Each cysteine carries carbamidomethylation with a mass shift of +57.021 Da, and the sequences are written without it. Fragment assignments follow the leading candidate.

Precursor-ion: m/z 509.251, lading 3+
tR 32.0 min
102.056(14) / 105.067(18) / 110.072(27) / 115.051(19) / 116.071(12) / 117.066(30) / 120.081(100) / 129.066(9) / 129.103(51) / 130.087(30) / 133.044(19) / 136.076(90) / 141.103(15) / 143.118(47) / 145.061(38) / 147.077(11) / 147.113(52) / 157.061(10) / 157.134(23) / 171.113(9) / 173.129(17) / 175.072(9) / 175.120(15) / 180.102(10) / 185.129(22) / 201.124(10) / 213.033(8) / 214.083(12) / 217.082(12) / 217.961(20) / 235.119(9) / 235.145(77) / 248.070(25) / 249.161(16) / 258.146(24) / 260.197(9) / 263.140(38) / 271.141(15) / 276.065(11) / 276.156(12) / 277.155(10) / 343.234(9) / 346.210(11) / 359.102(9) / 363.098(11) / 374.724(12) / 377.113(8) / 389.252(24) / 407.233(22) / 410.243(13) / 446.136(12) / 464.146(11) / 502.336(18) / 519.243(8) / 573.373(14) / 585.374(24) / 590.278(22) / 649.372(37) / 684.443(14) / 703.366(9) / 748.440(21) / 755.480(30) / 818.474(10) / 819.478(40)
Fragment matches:
  147.113 y1
  260.197 y2
  407.233 y3
  649.372 y4
  748.440 y5
  374.724 y5^2+
  819.478 y6
  410.243 y6^2+
  145.061 b2
  129.103 y1-18
  130.087 y1-17
  343.234 y3-64
  585.374 y4-64
  684.443 y5-64
  755.480 y6-64
  214.083 b3-18
  117.066 a2
  359.102 int CDT-18
  363.098 int SCD
  377.113 int CDT
  464.146 int SCDT
  133.044 imm. C(cam)
Interpretation: GSSCDTVAVK[+114.0429]M[+15.9949]LK
How sure: 0.99
Intensity explained: 36%; Bonds covered: 7 of 12; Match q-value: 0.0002; Protein: Vascular endothelial growth factor receptor 3 (FLT4, P35916); Location: 870-882; Taxon: Homo sapiens; Order not shown by the fragments: G1-S2, S3-V7

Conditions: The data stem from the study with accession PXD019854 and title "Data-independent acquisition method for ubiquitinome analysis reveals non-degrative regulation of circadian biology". The sample is from Homo sapiens. The digestion used trypsin. The instrument was Q Exactive, and the fragmentation method was HCD.